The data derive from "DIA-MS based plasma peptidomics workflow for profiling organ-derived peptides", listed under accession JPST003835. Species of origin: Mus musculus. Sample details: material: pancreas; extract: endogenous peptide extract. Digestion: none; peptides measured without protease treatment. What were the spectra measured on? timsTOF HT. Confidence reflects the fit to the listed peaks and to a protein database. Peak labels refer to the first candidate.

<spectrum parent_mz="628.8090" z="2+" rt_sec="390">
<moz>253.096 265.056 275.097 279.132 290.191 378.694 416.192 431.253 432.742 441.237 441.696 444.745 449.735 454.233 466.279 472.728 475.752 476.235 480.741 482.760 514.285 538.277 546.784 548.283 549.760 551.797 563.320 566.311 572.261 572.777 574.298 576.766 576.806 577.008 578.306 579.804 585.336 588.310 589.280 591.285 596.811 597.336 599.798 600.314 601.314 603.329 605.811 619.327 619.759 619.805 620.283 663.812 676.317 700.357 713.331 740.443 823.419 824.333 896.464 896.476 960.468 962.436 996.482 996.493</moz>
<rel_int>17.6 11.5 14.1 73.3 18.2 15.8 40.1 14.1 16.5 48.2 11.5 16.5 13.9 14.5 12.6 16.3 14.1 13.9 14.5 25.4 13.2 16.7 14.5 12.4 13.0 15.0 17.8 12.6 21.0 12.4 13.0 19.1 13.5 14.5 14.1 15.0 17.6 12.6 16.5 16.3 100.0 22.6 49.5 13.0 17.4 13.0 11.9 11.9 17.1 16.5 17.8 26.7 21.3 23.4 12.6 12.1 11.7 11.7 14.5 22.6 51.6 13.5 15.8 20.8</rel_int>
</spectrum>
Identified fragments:
279.132  y2+ +PY
416.192  y3+ +H
441.237  y7++
996.493  y8+ +D
572.261  y9++ +M[Oxidation]
713.331  b6+
538.277  b9++ +KHP
823.419  b7-H2O+
960.468  b8-H2O+
480.741  b8-H2O++
596.811  prec-CH4SO++
619.805  prec-H2O++
620.283  prec-NH3++
466.279  internal HTVK
First choice: IM[Oxidation]DHTVKHPY, almost certain
Chemical formula: C56H85N15O16S; Bonds covered: 7 of 9; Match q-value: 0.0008; Protein match: Carboxypeptidase A1 (Cpa1, Q7TPZ8); Protein's organism: Mus musculus; Observed mass: 1255.603 Da; Residues the ladder does not order: H4-V6